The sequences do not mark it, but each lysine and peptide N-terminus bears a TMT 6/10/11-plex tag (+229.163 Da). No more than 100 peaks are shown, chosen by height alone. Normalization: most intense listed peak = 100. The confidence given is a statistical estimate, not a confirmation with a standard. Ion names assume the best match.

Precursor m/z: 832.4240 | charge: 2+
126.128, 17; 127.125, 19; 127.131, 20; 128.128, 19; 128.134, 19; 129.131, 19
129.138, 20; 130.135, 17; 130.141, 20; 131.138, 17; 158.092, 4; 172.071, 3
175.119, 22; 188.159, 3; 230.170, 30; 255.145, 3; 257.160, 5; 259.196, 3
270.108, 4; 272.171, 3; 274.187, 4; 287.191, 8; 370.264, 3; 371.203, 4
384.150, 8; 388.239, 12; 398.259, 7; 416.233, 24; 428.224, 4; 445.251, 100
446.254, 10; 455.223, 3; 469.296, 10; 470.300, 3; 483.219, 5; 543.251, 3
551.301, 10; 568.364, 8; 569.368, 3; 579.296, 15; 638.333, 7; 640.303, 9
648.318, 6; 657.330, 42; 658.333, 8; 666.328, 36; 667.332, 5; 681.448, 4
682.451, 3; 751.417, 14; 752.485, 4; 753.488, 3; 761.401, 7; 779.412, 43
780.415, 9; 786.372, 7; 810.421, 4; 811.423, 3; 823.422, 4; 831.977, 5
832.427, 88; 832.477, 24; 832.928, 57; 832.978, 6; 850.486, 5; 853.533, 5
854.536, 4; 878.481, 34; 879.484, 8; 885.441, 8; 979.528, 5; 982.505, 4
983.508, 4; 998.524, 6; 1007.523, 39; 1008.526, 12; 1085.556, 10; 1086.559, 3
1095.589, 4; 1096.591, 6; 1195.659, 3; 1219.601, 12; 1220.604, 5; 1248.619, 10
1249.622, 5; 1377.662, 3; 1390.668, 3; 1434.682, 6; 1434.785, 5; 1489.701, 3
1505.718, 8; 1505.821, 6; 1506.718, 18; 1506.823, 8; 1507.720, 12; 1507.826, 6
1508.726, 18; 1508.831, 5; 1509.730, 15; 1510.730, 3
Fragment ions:
175.119  y1
274.187  y2
445.251  y4
657.330  y6
786.372  y7
885.441  y8
998.524  y9
1085.556  y10
1248.619  y11
1377.662  y12
287.191  b1
416.233  b2
579.296  b3
666.328  b4
779.412  b5
878.481  b6
1007.523  b7
1219.601  b9
1390.668  b11
158.092  y1-NH3
257.160  y2-NH3
371.203  y3-NH3
428.224  y4-NH3
543.251  y5-NH3
640.303  y6-NH3
648.318  b4-H2O
761.401  b5-H2O
259.196  a1
388.239  a2
551.301  a3
638.333  a4
751.417  a5
850.486  a6
979.528  a7
823.422  precursor-H2O 2+
832.427  precursor 2+
172.071  int(GN)
270.108  int(PDG)
384.150  int(PDGN)
483.219  int(PDGNV)
230.170  intact tag
126.128  reporter
127.125  reporter
127.131  reporter
128.128  reporter
128.134  reporter
129.131  reporter
129.138  reporter
130.135  reporter
130.141  reporter
131.138  reporter
446.254  y4 iso1
658.333  y6 iso1
667.332  b4 iso1
780.415  b5 iso1
832.928  precursor 2+ iso1
879.484  b6 iso1
1008.526  b7 iso1
1086.559  y10 iso1
1220.604  b9 iso1
1249.622  y11 iso1
Candidates, best first:
1) GEYSLVEPDGNVR, 99%
PTMs: only the fixed ones | Monoisotopic mass: 1662.8416 Da | Mass error: -4.9 ppm | Share of listed intensity explained: 80% | Neutral mass: 1662.833 Da | Order not fixed by the main ion series: P8-D9, G10-N11

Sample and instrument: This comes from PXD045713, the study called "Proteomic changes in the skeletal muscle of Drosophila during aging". The sample originates from Drosophila melanogaster. Experimental condition: run type: fraction series; strain: w1118; material: thorax (skeletal muscle), male; mixed conditions: age 1 week and 8 weeks; fraction: 2. Digestion of the proteins employed trypsin. Instrument: Orbitrap Fusion; fragmentation: HCD.